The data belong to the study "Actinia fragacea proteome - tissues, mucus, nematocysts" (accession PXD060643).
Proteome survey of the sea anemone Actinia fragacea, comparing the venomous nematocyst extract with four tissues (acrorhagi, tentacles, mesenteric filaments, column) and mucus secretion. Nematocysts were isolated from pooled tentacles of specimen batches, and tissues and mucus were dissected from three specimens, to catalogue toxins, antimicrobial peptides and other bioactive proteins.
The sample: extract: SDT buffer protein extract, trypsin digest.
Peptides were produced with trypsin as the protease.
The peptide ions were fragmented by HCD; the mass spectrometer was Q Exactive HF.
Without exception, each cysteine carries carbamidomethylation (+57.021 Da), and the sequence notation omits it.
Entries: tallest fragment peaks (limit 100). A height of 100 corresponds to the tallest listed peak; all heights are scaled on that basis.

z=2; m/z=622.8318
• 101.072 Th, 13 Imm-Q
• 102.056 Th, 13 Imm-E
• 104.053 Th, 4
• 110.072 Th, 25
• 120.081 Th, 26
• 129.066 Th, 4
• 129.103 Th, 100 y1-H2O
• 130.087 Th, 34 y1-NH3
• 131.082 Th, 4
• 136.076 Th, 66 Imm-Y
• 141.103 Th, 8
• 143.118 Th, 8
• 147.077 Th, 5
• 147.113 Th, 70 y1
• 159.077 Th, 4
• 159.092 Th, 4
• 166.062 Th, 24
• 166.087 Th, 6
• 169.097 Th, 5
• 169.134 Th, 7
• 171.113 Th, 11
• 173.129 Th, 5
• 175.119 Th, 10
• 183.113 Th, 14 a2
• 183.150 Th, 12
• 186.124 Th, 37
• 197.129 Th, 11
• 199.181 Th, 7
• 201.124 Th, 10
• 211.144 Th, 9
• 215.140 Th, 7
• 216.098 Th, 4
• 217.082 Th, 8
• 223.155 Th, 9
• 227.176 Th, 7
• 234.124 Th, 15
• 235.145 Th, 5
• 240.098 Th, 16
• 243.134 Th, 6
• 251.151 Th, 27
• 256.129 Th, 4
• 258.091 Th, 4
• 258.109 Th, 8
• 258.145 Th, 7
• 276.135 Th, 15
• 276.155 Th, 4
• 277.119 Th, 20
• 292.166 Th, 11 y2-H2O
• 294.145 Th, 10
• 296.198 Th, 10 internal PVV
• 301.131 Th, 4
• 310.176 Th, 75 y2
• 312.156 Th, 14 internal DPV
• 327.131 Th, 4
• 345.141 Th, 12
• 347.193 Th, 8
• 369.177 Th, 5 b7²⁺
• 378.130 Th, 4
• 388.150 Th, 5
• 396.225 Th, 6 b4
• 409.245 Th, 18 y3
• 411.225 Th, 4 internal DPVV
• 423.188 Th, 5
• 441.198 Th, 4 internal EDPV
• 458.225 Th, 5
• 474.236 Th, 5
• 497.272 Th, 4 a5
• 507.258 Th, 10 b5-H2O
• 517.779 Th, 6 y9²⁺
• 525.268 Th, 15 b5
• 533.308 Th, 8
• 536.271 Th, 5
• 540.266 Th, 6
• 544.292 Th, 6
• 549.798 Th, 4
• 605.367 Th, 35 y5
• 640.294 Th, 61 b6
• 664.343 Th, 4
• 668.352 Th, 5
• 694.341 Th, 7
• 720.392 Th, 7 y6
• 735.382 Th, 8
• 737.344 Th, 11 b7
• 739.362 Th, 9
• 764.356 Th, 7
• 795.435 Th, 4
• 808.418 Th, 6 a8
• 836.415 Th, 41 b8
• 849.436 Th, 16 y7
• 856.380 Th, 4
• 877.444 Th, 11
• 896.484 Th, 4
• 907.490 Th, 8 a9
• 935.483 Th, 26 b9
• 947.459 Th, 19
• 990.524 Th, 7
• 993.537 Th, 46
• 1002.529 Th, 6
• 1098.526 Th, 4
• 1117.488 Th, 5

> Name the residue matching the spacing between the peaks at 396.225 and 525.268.
The step is 129.043; glutamate (E) has residue mass 129.043 and matches it.

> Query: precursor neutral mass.
Using (m/z − 1.00728) × 2, the mass is 1243.649 Da.

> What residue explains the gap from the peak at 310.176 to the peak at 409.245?
The gap equals 99.069 and corresponds to valine (V), which has a residue mass of 99.068.

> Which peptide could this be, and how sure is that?
1. [-17.0265]-QVGKEDPVVYK 99%

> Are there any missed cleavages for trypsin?
n = 1; after K4.